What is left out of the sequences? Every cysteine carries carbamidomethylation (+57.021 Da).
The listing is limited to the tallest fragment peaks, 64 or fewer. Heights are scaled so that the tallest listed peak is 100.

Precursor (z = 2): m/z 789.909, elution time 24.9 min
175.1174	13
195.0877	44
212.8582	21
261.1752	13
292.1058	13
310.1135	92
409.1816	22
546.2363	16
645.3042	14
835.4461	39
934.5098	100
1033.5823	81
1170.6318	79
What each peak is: y1 175.12; y7 835.45; y8 934.51; y9 1033.58; y10 1170.63; b2 195.09; b3 310.11; b4 409.18; b5 546.24; b6 645.30; b3-H2O 292.11
Assignment: GHDVHVVALNQAYR
P(correct): 0.99
Runners-up: none in contention
Backbone bonds with an ion: 7 of 13
Stretches of unproven order: G1-H2, A8-Y13

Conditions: The sample analysed here came from Microbacterium sp. Experimental condition: strain: HG3. The protease here was trypsin. The experiment used Q Exactive HF as its mass spectrometer.